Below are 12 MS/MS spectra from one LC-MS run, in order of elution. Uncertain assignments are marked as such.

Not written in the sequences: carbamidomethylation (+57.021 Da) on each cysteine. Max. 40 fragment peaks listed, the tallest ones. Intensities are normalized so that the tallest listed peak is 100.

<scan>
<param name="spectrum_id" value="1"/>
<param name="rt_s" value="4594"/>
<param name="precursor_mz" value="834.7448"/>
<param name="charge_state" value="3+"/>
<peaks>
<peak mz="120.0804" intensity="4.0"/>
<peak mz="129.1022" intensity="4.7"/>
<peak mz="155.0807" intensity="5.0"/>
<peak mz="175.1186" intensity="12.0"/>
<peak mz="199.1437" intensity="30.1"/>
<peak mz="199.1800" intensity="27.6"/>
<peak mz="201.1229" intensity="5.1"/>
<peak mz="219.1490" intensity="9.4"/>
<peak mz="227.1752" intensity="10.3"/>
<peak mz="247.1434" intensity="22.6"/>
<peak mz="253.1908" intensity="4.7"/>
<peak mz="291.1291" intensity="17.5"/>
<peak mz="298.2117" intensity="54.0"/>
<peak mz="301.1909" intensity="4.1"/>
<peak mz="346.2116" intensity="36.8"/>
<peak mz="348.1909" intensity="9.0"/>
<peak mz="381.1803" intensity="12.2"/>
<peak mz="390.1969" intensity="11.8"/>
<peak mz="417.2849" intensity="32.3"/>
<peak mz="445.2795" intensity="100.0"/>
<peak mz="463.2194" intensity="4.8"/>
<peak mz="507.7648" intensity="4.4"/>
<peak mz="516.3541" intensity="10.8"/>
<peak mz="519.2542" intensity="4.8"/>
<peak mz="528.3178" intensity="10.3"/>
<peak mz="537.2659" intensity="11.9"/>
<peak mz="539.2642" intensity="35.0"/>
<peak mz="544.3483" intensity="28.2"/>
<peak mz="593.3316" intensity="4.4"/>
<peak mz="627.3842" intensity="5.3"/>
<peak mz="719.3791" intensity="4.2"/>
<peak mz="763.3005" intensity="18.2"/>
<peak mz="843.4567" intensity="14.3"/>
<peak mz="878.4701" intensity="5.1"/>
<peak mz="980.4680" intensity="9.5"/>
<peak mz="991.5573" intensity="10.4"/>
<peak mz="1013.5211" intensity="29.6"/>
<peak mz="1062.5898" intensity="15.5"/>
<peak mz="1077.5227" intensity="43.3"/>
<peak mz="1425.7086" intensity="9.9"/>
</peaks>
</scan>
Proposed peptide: LITGEHVGALAM(ox)SEPGAGSDVISM(ox)K, strong, 90%
Ion assignments:
381.1803 → y3
593.3316 → y5
980.4680 → y10
1077.5227 → y11
539.2642 → y11^2
227.1752 → b2
878.4701 → b9
991.5573 → b10
1062.5898 → b11
1425.7086 → b14
129.1022 → y1-H2O
1013.5211 → y11-CH4SO
199.1800 → a2

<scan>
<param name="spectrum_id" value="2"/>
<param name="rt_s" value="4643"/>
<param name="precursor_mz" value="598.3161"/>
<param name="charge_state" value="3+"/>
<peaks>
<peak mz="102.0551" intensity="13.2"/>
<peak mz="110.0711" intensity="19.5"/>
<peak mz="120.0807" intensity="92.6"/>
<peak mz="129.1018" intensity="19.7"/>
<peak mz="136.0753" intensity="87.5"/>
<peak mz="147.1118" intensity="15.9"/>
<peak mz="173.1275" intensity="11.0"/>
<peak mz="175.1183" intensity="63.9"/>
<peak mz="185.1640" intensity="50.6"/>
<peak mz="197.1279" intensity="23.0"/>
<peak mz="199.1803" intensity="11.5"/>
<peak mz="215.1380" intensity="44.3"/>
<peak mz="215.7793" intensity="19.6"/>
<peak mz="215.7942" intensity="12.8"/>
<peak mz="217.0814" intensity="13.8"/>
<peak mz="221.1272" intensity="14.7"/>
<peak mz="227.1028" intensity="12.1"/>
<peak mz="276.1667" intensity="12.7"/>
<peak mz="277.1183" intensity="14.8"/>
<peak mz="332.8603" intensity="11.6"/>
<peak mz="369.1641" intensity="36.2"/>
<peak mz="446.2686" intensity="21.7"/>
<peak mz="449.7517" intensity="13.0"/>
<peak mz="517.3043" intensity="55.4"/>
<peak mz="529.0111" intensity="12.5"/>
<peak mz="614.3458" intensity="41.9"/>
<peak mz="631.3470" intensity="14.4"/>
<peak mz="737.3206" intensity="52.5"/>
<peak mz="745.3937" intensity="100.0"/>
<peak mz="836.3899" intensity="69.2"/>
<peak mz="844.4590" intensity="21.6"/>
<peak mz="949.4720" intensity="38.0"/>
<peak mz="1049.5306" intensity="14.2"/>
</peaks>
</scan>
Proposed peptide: AEHGNIDVLVNNAGITR, very strong, 99%
Ion assignments:
175.1183 → y1
276.1667 → y2
446.2686 → y4
517.3043 → y5
631.3470 → y6
745.3937 → y7
844.4590 → y8
737.3206 → b7
369.1641 → b7^2
836.3899 → b8
949.4720 → b9
197.1279 → IT-H2O internal
215.1380 → IT internal
102.0551 → E immonium
110.0711 → H immonium

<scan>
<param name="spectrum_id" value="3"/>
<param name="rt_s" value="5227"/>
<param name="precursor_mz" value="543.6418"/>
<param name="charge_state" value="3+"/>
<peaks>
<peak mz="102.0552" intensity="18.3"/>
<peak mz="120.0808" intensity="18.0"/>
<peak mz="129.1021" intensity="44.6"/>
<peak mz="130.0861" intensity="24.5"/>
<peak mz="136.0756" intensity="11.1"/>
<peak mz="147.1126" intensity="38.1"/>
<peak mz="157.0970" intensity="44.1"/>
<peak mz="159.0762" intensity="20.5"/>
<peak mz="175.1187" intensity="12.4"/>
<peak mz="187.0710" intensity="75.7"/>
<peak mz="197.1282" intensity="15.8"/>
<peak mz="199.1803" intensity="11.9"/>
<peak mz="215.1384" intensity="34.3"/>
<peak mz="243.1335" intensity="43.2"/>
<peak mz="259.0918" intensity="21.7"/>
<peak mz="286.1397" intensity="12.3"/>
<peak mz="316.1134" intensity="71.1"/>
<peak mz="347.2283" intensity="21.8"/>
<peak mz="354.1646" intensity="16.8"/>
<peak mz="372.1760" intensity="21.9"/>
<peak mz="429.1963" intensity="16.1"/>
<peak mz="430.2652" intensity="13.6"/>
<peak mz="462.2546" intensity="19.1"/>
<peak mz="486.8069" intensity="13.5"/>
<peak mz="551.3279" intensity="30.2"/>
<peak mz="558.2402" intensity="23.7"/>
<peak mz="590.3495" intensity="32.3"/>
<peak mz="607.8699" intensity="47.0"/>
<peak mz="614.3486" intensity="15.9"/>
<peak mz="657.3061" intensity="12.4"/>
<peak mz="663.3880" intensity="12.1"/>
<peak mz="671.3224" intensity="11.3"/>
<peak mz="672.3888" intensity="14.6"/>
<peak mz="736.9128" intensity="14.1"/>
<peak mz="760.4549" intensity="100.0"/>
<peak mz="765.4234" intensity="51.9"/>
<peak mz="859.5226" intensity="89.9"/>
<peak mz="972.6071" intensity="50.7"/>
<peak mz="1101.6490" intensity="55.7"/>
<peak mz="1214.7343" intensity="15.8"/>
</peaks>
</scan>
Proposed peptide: VGEEIEIVGIKDTVK, very strong, 99%
Ion assignments:
147.1126 → y1
347.2283 → y3
462.2546 → y4
590.3495 → y5
760.4549 → y7
859.5226 → y8
430.2652 → y8^2
972.6071 → y9
486.8069 → y9^2
1101.6490 → y10
551.3279 → y10^2
1214.7343 → y11
607.8699 → y11^2
672.3888 → y12^2
736.9128 → y13^2
765.4234 → y14^2
157.0970 → b2
286.1397 → b3
657.3061 → b6
130.0861 → y1-NH3
663.3880 → y12-H2O^2
129.1021 → a2
159.0762 → GE-CO internal
187.0710 → GE internal
215.1384 → EI-CO internal
243.1335 → EI internal
259.0918 → EE internal
316.1134 → GEE internal
354.1646 → EEI-H2O internal
372.1760 → EEI internal
429.1963 → GEEI internal
102.0552 → E immonium

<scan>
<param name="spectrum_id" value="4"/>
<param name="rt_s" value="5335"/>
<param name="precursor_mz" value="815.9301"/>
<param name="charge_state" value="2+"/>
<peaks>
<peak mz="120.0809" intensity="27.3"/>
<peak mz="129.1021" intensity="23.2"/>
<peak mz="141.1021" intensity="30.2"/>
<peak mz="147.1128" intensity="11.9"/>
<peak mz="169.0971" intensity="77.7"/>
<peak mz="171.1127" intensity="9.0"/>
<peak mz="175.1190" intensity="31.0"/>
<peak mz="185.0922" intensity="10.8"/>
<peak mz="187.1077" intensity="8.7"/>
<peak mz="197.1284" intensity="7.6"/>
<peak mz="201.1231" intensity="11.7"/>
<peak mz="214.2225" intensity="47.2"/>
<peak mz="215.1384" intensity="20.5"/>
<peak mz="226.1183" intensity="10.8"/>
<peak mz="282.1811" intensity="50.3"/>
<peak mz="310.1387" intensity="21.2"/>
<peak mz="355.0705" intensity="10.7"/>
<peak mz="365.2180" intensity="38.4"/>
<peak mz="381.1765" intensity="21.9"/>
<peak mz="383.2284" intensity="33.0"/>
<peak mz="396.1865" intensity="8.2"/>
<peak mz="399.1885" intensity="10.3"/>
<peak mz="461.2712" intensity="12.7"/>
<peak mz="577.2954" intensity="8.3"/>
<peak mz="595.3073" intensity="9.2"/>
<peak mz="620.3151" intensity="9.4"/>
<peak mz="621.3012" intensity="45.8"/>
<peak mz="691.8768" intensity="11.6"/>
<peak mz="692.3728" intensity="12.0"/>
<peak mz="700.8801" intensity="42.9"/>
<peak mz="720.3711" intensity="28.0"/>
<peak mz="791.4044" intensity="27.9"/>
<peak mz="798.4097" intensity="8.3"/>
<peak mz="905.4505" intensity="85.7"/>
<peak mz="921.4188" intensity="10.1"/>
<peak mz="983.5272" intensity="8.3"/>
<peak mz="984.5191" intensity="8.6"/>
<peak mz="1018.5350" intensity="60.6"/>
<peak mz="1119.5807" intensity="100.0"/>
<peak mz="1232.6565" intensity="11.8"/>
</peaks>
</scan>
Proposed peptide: ETPALTINAVCGSGLK, very strong, 99%
Ion assignments:
147.1128 → y1
461.2712 → y5
621.3012 → y6
720.3711 → y7
791.4044 → y8
905.4505 → y9
1018.5350 → y10
1119.5807 → y11
1232.6565 → y12
700.8801 → y14^2
399.1885 → b4
129.1021 → y1-H2O
691.8768 → y14-H2O^2
692.3728 → y14-NH3^2
310.1387 → b3-H2O
381.1765 → b4-H2O
595.3073 → b6-H2O
141.1021 → PA-CO internal
169.0971 → PA internal
171.1127 → AV internal
197.1284 → LT-H2O internal
215.1384 → LT internal
282.1811 → PAL internal
383.2284 → TPAL internal

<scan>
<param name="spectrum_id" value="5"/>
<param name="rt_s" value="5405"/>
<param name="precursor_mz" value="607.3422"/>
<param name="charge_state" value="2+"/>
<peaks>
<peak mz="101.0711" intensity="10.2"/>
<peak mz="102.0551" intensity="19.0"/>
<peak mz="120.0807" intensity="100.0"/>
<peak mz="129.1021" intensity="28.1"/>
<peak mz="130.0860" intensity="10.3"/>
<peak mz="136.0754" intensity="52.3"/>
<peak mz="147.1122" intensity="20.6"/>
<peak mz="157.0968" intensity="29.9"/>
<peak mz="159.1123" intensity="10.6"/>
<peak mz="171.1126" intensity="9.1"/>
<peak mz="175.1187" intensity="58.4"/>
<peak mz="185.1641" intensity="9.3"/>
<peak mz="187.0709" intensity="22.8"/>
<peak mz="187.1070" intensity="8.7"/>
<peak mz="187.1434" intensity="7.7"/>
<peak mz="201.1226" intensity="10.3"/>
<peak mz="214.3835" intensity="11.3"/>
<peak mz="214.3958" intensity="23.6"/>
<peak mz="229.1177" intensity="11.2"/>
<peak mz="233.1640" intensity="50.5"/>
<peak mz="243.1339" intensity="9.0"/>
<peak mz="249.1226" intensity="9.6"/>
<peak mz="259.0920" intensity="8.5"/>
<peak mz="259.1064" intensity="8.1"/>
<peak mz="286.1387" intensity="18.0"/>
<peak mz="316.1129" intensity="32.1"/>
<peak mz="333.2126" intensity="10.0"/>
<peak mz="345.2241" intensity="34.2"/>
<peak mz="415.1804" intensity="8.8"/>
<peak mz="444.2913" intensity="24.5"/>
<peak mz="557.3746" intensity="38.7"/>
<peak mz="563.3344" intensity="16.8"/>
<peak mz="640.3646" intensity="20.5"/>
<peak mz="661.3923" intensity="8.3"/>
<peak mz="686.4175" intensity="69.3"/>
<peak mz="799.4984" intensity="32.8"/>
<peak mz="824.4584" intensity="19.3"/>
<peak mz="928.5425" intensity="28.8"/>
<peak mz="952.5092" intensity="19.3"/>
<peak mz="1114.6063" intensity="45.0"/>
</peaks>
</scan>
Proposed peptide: VGEEIEIVGIR, very strong, 99%
Ion assignments:
175.1187 → y1
345.2241 → y3
444.2913 → y4
557.3746 → y5
686.4175 → y6
799.4984 → y7
928.5425 → y8
1114.6063 → y10
157.0968 → b2
286.1387 → b3
415.1804 → b4
129.1021 → a2
171.1126 → GI internal
187.0709 → GE internal
243.1339 → EI internal
259.0920 → EE internal
316.1129 → GEE internal
102.0551 → E immonium

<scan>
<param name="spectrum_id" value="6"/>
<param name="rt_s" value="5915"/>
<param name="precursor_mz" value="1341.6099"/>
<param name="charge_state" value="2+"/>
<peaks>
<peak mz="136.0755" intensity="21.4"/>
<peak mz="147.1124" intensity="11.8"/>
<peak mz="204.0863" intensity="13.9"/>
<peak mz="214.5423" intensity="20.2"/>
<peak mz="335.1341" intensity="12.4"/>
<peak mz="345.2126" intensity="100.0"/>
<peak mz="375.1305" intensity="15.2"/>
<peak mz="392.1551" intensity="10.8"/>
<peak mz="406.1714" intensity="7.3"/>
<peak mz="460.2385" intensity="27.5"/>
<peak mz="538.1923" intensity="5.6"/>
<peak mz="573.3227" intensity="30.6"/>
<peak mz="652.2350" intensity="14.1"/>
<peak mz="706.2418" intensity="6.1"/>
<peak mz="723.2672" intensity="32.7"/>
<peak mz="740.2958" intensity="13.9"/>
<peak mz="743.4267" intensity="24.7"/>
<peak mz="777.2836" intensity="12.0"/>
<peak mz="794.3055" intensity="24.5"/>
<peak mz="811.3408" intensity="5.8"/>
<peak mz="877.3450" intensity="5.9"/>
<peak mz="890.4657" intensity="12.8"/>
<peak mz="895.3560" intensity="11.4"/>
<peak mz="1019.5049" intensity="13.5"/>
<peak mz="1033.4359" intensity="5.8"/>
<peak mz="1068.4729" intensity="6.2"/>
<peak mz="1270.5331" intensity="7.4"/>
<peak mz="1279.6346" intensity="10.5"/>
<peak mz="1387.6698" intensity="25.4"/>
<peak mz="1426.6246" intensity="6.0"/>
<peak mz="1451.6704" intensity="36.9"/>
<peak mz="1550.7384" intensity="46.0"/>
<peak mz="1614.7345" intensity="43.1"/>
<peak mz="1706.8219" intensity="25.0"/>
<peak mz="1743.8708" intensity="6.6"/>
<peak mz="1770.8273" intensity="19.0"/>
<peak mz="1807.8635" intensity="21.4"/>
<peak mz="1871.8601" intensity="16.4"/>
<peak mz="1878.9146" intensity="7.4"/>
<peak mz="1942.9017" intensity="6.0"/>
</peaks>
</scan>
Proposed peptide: GNYGYNAATGVYGDM(ox)IEM(ox)GILDPTK, very strong, 99%
Ion assignments:
147.1124 → y1
345.2126 → y3
460.2385 → y4
573.3227 → y5
743.4267 → y7
890.4657 → y8
1019.5049 → y9
1279.6346 → y11
1451.6704 → y13
1614.7345 → y14
1770.8273 → y16
1871.8601 → y17
1942.9017 → y18
335.1341 → b3
392.1551 → b4
740.2958 → b7
811.3408 → b8
1068.4729 → b11
1387.6698 → y13-CH4SO
1550.7384 → y14-CH4SO
1706.8219 → y16-CH4SO
1807.8635 → y17-CH4SO
1878.9146 → y18-CH4SO
375.1305 → b4-NH3
538.1923 → b5-NH3
652.2350 → b6-NH3
723.2672 → b7-NH3
794.3055 → b8-NH3
895.3560 → b9-NH3
406.1714 → GYNA internal
136.0755 → Y immonium

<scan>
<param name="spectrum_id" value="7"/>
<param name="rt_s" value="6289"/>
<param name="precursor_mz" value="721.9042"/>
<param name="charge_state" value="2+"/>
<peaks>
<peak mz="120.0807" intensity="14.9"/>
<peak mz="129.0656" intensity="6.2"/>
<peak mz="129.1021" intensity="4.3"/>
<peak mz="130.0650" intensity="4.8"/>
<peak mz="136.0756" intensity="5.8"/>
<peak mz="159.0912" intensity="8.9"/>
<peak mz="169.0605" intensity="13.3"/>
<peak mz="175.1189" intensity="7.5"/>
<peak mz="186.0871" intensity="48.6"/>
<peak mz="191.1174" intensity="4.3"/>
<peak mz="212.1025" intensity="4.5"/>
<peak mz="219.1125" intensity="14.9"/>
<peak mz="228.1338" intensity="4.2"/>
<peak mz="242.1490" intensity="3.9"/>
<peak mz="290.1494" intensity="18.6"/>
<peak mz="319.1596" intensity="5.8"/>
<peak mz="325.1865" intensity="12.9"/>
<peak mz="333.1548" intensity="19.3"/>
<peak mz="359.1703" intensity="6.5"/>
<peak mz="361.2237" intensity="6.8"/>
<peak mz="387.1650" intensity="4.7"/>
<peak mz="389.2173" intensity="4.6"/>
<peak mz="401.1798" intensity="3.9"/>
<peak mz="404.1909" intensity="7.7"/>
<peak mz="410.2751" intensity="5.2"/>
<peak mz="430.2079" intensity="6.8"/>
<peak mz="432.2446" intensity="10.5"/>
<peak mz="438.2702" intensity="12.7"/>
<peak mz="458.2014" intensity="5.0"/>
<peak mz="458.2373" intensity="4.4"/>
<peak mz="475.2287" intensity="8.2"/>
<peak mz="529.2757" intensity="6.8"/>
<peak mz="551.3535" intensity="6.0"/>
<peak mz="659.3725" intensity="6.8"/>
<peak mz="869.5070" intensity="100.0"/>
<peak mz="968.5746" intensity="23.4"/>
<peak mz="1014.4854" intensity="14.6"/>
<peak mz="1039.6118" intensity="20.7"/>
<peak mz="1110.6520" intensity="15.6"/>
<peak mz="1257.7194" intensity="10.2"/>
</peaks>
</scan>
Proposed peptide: GQFAAVPLNILGDK, very strong, 99%
Ion assignments:
319.1596 → y3
432.2446 → y4
659.3725 → y6
869.5070 → y8
968.5746 → y9
1039.6118 → y10
1110.6520 → y11
1257.7194 → y12
186.0871 → b2
333.1548 → b3
404.1909 → b4
475.2287 → b5
129.1021 → y1-H2O
169.0605 → b2-NH3
387.1650 → b4-NH3
458.2014 → b5-NH3
191.1174 → FA-CO internal
219.1125 → FA internal
228.1338 → LN internal
242.1490 → AAV internal
290.1494 → FAA internal
325.1865 → PLN internal
389.2173 → FAAV internal
438.2702 → PLNI internal
551.3535 → PLNIL internal
120.0807 → F immonium

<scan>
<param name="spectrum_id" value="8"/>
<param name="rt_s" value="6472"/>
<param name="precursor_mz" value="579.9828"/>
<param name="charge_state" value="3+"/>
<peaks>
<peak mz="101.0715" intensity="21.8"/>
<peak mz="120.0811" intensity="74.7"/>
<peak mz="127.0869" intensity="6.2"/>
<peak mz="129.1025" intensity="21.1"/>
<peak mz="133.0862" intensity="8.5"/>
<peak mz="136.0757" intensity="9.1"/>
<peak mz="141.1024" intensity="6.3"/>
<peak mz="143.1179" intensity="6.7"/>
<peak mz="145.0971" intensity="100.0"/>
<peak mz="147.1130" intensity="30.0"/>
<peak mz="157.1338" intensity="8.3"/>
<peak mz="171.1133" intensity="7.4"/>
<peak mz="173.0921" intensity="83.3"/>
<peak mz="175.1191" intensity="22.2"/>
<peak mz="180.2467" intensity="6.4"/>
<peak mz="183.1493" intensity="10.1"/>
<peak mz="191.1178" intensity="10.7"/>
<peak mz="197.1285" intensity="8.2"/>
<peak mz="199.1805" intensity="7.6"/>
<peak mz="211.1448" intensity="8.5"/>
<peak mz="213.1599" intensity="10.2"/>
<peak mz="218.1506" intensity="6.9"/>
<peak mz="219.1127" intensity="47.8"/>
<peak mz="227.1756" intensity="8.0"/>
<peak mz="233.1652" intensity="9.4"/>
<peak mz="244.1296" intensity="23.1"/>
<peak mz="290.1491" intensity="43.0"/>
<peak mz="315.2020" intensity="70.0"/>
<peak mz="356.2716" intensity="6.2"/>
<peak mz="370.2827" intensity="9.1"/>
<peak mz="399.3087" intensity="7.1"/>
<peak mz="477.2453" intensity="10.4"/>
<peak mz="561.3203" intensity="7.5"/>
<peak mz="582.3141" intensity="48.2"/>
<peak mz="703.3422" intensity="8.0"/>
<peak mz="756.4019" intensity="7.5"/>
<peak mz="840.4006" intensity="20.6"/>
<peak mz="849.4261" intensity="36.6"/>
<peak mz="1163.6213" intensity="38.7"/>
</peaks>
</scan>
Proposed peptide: TAAFALPILHCIDPAK, very strong, 99%
Ion assignments:
147.1130 → y1
218.1506 → y2
315.2020 → y3
703.3422 → y6
840.4006 → y7
477.2453 → y8^2
1163.6213 → y10
582.3141 → y10^2
173.0921 → b2
244.1296 → b3
129.1025 → y1-H2O
145.0971 → a2
183.1493 → LP-CO internal
191.1178 → AF-CO internal
199.1805 → IL-CO internal
211.1448 → LP internal
219.1127 → AF internal
227.1756 → IL internal
290.1491 → AAF internal
120.0811 → F immonium

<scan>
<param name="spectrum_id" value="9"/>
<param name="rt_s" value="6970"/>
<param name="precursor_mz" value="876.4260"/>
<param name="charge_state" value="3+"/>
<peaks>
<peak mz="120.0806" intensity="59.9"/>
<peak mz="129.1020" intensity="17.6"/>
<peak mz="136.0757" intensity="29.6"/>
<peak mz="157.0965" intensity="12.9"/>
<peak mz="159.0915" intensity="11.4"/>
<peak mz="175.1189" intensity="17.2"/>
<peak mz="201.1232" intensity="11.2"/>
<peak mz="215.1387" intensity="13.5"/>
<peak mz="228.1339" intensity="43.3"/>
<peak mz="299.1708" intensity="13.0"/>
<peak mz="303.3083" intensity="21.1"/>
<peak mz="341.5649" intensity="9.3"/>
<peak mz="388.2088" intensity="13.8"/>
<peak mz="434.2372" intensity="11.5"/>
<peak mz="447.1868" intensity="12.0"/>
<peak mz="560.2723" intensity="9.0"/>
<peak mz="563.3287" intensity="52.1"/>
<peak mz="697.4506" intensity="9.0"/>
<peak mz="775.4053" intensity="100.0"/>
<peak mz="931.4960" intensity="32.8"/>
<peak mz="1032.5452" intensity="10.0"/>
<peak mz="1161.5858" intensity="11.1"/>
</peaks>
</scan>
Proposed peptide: GVAYAPYADLVWCETGVPDIGFAR, strong, 90%
Ion assignments:
175.1189 → y1
563.3287 → y5
775.4053 → y7
388.2088 → y7^2
931.4960 → y9
1032.5452 → y10
1161.5858 → y11
157.0965 → b2
228.1339 → b3
129.1020 → a2
447.1868 → PYAD internal
560.2723 → PYADL internal
120.0806 → F immonium
136.0757 → Y immonium
159.0915 → W immonium

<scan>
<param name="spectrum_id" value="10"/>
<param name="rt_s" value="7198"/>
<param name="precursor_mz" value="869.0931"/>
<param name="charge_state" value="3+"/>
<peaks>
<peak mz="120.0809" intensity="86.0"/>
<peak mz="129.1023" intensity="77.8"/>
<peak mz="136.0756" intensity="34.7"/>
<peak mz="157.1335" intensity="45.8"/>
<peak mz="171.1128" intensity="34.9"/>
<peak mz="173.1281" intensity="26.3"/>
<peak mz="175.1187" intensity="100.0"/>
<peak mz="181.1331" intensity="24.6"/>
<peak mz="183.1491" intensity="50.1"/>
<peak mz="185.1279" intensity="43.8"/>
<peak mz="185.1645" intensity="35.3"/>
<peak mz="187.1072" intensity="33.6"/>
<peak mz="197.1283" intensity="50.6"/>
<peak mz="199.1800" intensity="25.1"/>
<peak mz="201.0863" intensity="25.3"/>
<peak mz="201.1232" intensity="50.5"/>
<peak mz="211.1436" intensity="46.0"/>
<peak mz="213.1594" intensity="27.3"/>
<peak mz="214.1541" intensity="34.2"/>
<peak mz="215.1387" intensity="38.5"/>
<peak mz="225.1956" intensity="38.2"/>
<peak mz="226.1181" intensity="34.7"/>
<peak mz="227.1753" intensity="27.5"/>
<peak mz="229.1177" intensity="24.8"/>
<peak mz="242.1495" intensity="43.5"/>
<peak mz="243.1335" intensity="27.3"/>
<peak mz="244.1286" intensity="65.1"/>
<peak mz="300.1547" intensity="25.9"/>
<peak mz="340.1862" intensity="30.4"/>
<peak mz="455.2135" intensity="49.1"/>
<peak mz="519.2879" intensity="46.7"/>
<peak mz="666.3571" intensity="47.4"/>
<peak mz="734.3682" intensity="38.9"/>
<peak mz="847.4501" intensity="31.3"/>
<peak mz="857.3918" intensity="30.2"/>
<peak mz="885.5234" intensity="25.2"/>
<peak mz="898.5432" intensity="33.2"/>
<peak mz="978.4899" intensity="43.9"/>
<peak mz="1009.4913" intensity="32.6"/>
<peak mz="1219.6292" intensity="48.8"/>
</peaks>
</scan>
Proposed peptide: AEVSDVANAVLDGTDAVMLSAETAAGK, weak, 60%
Ion assignments:
734.3682 → y8
847.4501 → y9
978.4899 → y10
201.0863 → b2
300.1547 → b3
857.3918 → b9
129.1023 → y1-H2O
187.1072 → y2-NH3

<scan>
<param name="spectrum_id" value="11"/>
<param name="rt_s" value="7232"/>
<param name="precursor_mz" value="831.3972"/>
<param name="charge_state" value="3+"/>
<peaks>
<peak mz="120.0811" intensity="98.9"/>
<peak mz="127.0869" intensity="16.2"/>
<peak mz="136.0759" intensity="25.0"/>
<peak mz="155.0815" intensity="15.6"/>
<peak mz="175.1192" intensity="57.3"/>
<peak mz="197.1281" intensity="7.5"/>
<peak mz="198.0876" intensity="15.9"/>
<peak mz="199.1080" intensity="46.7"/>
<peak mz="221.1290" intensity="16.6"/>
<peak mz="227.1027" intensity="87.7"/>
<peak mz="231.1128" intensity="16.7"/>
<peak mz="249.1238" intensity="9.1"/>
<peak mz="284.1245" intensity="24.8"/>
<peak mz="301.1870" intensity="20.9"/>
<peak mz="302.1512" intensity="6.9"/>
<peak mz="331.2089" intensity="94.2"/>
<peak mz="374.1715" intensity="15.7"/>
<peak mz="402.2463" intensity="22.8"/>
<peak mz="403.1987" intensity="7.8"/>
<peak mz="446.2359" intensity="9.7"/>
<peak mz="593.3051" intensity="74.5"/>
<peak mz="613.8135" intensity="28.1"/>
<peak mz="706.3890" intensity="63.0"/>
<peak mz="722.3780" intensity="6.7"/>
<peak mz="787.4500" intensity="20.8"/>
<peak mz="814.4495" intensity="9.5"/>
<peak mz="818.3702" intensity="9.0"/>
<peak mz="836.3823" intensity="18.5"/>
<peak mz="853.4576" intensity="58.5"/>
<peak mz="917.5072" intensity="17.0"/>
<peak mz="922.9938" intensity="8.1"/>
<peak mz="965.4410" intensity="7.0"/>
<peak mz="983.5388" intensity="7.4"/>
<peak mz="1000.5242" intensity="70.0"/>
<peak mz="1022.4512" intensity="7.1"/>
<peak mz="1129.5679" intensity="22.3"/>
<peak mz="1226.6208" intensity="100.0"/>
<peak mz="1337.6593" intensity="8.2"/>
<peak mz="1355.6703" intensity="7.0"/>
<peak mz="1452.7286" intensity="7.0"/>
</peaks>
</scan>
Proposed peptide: ASGLGDTAYFGPEPEFFIFDGVR, very strong, 99%
Ion assignments:
175.1192 → y1
331.2089 → y3
446.2359 → y4
593.3051 → y5
706.3890 → y6
853.4576 → y7
1000.5242 → y8
1129.5679 → y9
1226.6208 → y10
613.8135 → y10^2
1355.6703 → y11
1452.7286 → y12
836.3823 → b9
1337.6593 → y11-H2O
198.0876 → b3-H2O
818.3702 → b9-H2O
965.4410 → b10-H2O
1022.4512 → b11-H2O
127.0869 → GP-CO internal
155.0815 → GP internal
199.1080 → PE-CO internal
227.1027 → PE internal
284.1245 → GPE internal
302.1512 → FGP internal
374.1715 → PEF internal
120.0811 → F immonium
136.0759 → Y immonium

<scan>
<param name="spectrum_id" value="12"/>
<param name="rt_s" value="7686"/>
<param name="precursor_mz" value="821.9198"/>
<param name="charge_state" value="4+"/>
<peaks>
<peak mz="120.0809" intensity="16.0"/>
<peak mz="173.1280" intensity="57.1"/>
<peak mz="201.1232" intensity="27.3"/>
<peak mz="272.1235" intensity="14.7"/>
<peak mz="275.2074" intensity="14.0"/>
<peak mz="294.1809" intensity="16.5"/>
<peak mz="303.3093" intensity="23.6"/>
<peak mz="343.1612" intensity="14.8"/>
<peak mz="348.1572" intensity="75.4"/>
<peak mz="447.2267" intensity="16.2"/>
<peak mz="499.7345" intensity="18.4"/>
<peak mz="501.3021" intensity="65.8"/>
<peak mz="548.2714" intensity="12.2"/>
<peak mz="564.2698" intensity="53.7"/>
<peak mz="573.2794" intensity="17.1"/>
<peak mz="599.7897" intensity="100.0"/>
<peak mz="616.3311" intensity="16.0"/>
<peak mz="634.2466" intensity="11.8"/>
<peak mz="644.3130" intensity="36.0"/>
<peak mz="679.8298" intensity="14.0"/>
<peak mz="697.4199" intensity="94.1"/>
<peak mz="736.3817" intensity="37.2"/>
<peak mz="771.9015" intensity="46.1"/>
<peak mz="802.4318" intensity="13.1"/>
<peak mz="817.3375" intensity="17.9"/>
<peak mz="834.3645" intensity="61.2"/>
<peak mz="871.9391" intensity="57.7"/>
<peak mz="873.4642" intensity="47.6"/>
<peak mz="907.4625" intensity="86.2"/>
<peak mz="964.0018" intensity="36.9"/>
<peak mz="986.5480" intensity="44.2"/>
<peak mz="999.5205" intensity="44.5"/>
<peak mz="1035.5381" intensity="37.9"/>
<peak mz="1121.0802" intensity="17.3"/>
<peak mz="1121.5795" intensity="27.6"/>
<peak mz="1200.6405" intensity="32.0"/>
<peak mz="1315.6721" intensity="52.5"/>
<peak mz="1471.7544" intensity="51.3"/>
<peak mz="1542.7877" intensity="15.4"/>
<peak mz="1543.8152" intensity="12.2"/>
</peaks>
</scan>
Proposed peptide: TVM(ox)VTGDNPLTAAAIAAEAGVDDVLAEATPEKK, very strong, 99%
Ion assignments:
275.2074 → y2
501.3021 → y4
802.4318 → y7
873.4642 → y8
986.5480 → y9
1200.6405 → y11
1315.6721 → y12
736.3817 → y14^2
771.9015 → y15^2
871.9391 → y17^2
907.4625 → y18^2
964.0018 → y19^2
999.5205 → y20^2
1121.0802 → y23^2
201.1232 → b2
348.1572 → b3
447.2267 → b4
548.2714 → b5
834.3645 → b8
1471.7544 → b15
1542.7877 → b16
817.3375 → b8-NH3
173.1280 → a2
272.1235 → AAE internal
343.1612 → AAEA internal
1121.5795 → y23^2+i

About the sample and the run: Digested with trypsin. Instrument | Q Exactive HF.